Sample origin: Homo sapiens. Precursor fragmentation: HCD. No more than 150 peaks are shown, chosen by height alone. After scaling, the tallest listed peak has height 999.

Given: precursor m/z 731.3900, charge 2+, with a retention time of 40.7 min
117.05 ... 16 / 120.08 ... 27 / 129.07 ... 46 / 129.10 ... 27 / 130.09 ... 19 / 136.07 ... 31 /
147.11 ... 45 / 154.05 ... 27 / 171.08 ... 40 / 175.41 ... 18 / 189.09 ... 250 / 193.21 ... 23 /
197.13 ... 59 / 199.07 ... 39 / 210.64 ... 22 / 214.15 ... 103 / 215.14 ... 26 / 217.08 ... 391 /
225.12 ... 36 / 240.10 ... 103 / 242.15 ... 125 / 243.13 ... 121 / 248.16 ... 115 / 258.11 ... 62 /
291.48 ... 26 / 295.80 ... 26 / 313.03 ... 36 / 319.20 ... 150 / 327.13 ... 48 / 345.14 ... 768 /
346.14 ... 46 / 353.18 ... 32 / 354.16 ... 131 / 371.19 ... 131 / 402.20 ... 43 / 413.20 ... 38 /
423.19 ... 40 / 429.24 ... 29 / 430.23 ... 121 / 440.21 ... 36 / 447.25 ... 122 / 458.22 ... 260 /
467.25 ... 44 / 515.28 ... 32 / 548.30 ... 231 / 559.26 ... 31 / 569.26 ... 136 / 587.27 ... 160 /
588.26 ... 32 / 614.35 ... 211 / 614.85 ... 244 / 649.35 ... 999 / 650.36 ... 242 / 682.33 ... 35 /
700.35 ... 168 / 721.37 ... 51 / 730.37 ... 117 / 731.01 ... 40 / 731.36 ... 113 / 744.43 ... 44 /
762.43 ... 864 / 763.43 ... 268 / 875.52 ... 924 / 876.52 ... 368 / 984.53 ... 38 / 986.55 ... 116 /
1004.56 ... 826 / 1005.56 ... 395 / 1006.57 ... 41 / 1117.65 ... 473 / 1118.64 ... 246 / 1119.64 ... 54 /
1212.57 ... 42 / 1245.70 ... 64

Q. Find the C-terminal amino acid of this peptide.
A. Lysine, i.e. K.

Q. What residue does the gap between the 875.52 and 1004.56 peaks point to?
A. The spacing of 129.04 matches glutamate (E), whose residue mass is 129.04.

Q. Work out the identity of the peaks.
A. y1-H2O = 129.10, y1-NH3 = 130.09, y1 = 147.11, a2 = 189.09, int IT-H2O = 197.13, b2-H2O = 199.07, int QL-CO = 214.15, int IT = 215.14, b2 = 217.08, int LE-H2O = 225.12, int EQ-H2O = 240.10, int QL = 242.15, int LE = 243.13, y2 = 248.16, int EQ = 258.11, y3 = 319.20, b3-H2O = 327.13, b3 = 345.14, b3 M+1 = 346.14, int EQL-H2O = 353.18, int EQL = 371.19, int TTQA = 402.20, y4-NH3 = 430.23, b4-H2O = 440.21, y4 = 447.25, b4 = 458.22, y5 = 548.30, b5-H2O = 569.26, b5 = 587.27, b5 M+1 = 588.26, y11-H2O++ = 614.35, y11-H2O++ M+1 = 614.85, y6 = 649.35, y6 M+1 = 650.36, b6-H2O = 682.33, b6 = 700.35, y7-H2O = 744.43, y7 = 762.43, y8 = 875.52, y8 M+1 = 876.52, y9-H2O = 986.55, y9 = 1004.56, y9 M+1 = 1005.56, y9 M+2 = 1006.57, y10 = 1117.65, y11 = 1245.70

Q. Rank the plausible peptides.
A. SEQLELITTQATK (99%)

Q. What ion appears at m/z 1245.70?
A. The signal at m/z 1245.70 corresponds to y11, namely the last 11 residues (QLELITTQATK), charge 1+.

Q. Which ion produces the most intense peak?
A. The signal at m/z 649.35 corresponds to y6, namely the last 6 residues (TTQATK), charge 1+.